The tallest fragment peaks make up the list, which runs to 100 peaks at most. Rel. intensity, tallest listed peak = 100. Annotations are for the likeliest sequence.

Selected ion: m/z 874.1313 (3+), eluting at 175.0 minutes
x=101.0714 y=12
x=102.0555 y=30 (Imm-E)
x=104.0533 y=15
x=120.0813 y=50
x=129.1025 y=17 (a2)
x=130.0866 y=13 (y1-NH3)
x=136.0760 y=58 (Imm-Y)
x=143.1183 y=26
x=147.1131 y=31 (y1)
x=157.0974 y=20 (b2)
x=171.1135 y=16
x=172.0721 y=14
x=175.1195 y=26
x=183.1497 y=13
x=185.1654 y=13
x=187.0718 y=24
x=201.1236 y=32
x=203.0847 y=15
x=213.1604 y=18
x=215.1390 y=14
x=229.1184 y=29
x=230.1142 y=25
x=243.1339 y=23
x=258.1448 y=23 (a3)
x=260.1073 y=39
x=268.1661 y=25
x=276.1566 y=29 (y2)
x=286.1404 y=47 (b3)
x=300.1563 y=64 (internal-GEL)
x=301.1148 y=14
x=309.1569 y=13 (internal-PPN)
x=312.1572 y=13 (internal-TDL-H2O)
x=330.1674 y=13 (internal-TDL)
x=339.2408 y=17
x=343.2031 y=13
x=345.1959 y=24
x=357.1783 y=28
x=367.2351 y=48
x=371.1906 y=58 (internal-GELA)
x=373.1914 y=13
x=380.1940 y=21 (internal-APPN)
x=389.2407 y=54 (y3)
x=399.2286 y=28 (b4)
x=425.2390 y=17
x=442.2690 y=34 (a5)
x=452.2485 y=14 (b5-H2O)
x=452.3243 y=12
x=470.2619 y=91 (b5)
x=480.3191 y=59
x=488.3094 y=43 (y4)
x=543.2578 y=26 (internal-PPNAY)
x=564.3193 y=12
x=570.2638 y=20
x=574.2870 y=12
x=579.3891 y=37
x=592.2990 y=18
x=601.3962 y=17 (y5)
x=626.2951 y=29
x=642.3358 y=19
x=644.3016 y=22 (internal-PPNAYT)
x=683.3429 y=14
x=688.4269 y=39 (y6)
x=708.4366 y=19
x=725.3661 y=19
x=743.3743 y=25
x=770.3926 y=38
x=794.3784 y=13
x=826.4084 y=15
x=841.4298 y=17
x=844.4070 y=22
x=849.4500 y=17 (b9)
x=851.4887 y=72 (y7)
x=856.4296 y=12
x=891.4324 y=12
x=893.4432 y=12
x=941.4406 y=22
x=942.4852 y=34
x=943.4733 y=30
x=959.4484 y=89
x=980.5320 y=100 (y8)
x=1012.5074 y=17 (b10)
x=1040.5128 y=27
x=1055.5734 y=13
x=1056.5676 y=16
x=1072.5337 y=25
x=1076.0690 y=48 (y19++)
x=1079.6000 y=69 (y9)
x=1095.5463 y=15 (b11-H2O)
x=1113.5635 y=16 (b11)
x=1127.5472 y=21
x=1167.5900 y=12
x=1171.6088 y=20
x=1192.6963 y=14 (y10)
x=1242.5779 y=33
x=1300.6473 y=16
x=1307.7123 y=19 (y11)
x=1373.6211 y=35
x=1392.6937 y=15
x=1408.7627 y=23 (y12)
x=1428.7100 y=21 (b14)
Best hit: VGELAPPNAYTVTDLVEYSIVIEK
Conf.: 99%
Mods: none
Elemental formula: C120H190N26O39
Monoisotopic mass: 2619.3684 Da
Precursor error: +1.4 ppm
Intensity explained: 46%
Cleavages seen: 19 of 23
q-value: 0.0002
Organism: Gallus gallus
Stretches of unproven order: V1-G2, P6-A9

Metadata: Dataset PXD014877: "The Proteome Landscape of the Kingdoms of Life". Automated in-StageTip (PreOmics iST) lysis, reduction and alkylation at 95 °C, trypsin/LysC digestion; eukaryotic peptides fractionated into 8 high-pH reversed-phase fractions; nanoLC on uPAC micropillar columns, label-free DDA on Q Exactive HF-X. The protein sample was treated with trypsin for digestion. Ions fragmented via HCD.